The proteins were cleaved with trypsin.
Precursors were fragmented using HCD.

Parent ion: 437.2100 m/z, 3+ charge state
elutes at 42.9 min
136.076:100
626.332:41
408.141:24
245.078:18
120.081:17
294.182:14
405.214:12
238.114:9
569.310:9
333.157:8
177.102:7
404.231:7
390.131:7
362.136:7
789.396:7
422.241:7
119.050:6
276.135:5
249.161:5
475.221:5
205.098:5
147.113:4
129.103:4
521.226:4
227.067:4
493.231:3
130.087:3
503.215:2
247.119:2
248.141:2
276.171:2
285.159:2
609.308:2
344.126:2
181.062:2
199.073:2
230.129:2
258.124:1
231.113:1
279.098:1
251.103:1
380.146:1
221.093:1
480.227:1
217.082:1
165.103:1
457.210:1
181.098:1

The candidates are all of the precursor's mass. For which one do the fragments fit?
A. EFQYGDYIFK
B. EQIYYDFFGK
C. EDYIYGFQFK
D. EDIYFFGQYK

Answer C: EDYIYGFQFK. Number of matched b and y ions: 2 for A, 1 for B, 10 for C and 4 for D.

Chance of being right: 99%
Identified fragments:
m/z 147.113: y1
m/z 294.182: y2
m/z 422.241: y3
m/z 569.310: y4
m/z 285.159: y4²⁺
m/z 626.332: y5
m/z 789.396: y6
m/z 245.078: b2
m/z 408.141: b3
m/z 521.226: b4
m/z 129.103: y1-H2O
m/z 130.087: y1-NH3
m/z 276.171: y2-H2O
m/z 404.231: y3-H2O
m/z 405.214: y3-NH3
m/z 609.308: y5-NH3
m/z 227.067: b2-H2O
m/z 390.131: b3-H2O
m/z 503.215: b4-H2O
m/z 217.082: a2
m/z 380.146: a3
m/z 493.231: a4
m/z 177.102: internal-GF-CO
m/z 205.098: internal-GF
m/z 221.093: internal-YG
m/z 248.141: internal-FQ-CO
m/z 251.103: internal-DY-CO
m/z 276.135: internal-FQ
m/z 279.098: internal-DY
m/z 333.157: internal-GFQ
m/z 480.227: internal-GFQF
m/z 120.081: imm F
m/z 136.076: imm Y